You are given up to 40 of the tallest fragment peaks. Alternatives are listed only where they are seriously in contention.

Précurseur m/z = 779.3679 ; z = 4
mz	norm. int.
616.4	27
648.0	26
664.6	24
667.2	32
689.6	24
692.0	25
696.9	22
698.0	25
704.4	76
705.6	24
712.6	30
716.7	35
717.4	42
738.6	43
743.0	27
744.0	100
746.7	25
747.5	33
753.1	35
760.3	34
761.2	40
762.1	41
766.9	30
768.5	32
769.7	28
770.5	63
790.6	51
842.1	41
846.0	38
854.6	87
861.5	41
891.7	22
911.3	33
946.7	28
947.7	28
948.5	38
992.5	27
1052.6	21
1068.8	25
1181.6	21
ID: SGQPGHQNPDLYIQFVTSYQHPEGQMR
Match confidence: 90%
Runners-up: nothing close
Modified residues: none
Molecular formula: C136H200N40O43S
Monoisotopic mass: 3113.4414 Da
Explained intensity: 35%
Cleavages seen: 8 of 26
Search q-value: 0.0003
Residues the ladder does not order: S1-N8, P9-L11, T17-H21, P22-R27
Ion assignments: {"y6": 717.4, "y13²⁺": 790.6, "y15²⁺": 911.3, "y16²⁺": 992.5, "y19³⁺": 770.5, "b12²⁺": 648.0, "b13²⁺": 704.4, "b14²⁺": 768.5, "b15²⁺": 842.1, "b16²⁺": 891.7, "y14²⁺ or y7": 854.6}

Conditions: Digested with trypsin. For these spectra the fragmentation method was CID. Fragments were measured at unit resolution, so match them within 0.5 m/z.